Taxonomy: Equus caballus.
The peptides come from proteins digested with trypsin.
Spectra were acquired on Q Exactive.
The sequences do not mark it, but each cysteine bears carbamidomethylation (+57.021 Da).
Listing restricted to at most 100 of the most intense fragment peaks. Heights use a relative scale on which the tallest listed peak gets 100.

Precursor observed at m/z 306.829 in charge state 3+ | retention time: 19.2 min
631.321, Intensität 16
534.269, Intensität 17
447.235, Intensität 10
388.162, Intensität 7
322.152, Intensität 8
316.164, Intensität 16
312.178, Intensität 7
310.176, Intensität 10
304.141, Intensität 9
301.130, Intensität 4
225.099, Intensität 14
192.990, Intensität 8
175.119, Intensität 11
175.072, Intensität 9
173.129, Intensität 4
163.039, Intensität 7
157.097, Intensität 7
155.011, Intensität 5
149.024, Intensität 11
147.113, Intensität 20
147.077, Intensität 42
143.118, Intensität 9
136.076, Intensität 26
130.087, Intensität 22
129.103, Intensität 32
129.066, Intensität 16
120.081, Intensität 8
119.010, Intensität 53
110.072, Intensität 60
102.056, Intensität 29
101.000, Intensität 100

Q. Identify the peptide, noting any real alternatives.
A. LSSPSHYK
Confidence: 0.99

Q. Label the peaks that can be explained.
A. H immonium at 110.072 | y1-H2O at 129.103 | y1-NH3 at 130.087 | Y immonium at 136.076 | y2-NH3^2 at 147.077 | y1 at 147.113 | a2 at 173.129 | internal SS at 175.072 | internal SH at 225.099 | internal HY at 301.130 | internal PSH-H2O at 304.141 | y2 at 310.176 | y5^2 at 316.164 | internal PSH at 322.152 | internal SHY at 388.162 | y3 at 447.235 | y4 at 534.269 | y5 at 631.321

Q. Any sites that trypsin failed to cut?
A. There are none.

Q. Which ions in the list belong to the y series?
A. y1, y2, y3, y4 and y5.